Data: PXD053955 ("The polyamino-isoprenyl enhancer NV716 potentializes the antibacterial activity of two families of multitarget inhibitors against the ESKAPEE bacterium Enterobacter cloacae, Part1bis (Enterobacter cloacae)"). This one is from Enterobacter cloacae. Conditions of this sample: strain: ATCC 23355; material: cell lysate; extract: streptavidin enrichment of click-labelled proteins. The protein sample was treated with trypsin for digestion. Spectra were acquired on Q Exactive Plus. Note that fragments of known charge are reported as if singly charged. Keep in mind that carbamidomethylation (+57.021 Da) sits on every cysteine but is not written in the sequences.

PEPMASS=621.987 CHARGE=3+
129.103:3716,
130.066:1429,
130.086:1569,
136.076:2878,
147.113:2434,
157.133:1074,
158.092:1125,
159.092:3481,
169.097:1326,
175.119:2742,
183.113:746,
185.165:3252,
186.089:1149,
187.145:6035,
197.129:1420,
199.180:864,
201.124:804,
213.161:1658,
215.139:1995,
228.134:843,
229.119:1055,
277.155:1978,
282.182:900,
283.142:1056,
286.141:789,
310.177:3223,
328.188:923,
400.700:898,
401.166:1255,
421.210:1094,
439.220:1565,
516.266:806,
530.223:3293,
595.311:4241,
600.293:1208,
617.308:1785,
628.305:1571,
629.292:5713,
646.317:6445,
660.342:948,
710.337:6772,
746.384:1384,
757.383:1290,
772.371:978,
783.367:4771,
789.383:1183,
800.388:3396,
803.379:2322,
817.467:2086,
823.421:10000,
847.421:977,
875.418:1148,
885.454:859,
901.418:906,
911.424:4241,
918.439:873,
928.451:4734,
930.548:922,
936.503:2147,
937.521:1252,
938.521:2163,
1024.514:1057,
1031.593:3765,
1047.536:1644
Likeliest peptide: DREEVK(carb)QILDGVEYK [highly likely, 90%]
Modifications: carbamylation on K6; Chemical formula: C80H130N22O29; Theoretical neutral mass: 1862.9374 Da; Share of listed intensity explained: 52%; Bond coverage: 10 of 14; Precursor neutral mass: 1862.939 Da; Order taken from the database: D1-E4, G11-V12
Peak labels: y1-H2O at 129.103, y1-NH3 at 130.086, Y immonium at 136.076, y1 at 147.113, int. EV-CO at 201.124, int. EV at 229.119, int. LDG at 286.141, y2 at 310.177, b6++ at 400.700, int. DGVE at 401.166, y3-H2O at 421.210, y3 at 439.220, b4 at 530.223, y5 at 595.311, b5 at 629.292, y6 at 710.337, b6-NH3 at 783.367, b6 at 800.388, y7 at 823.421, b7-NH3 at 911.424, b7 at 928.451, y8 at 936.503, y8 isotope at 937.521, b8-NH3 at 1024.514, y9-NH3 at 1047.536